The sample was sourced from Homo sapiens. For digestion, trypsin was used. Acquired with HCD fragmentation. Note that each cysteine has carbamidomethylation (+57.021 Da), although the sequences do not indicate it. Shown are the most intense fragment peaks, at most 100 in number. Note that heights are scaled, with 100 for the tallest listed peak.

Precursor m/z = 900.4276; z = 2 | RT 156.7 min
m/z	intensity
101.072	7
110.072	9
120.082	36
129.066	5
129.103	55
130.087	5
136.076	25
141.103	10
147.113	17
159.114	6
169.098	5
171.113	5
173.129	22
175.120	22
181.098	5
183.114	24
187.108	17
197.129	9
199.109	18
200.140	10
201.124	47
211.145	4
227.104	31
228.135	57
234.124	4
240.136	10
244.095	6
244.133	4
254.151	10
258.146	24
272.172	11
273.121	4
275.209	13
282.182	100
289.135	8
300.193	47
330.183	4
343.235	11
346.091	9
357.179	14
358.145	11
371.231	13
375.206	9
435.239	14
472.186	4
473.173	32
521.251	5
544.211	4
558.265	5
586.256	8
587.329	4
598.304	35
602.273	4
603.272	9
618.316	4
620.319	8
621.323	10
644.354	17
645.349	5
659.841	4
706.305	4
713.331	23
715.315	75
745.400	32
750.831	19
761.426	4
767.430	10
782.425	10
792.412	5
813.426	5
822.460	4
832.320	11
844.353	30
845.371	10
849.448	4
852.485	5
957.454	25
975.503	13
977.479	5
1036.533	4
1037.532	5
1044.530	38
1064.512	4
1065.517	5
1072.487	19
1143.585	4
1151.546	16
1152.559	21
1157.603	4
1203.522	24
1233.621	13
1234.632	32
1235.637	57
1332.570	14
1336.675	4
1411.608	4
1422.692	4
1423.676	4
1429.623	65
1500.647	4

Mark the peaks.
y1: 147.113
y2: 275.209
y3: 435.239
y4: 598.304
y5: 713.331
y7: 957.454
y8: 1072.487
y9: 1203.522
y9^2: 602.273
y10: 1332.570
y11: 1429.623
y11^2: 715.315
y12: 1500.647
y12^2: 750.831
b2: 201.124
b3: 300.193
b4: 371.231
y1-18: 129.103
y1-17: 130.087
y11-18: 1411.608
y11-18^2: 706.305
b2-18: 183.114
b3-18: 282.182
a2: 173.129
a4: 343.235
int. AP-28: 141.103
int. SV-28: 159.114
int. AP: 169.098
int. VA: 171.113
int. SV: 187.108
int. PE-28: 199.109
int. PE: 227.104
int. SVA-18: 240.136
int. SVA: 258.146
int. CK: 289.135
int. PEM: 358.145
int. PEMD: 473.173
int. PEMDI: 586.256
immonium Y: 136.076

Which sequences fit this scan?
LSVAPEMDIMDYCKK
Certainty: secure, 99%

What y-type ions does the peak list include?
y1, y2, y3, y4, y5, y7, y8, y9, y10, y11 and y12.

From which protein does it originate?
Ubiquitin thioesterase otulin (OTULIN, Q96BN8), residues 80 to 94.

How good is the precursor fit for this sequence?
Referenced to the computed m/z of 900.4225, the error is +5.7 ppm.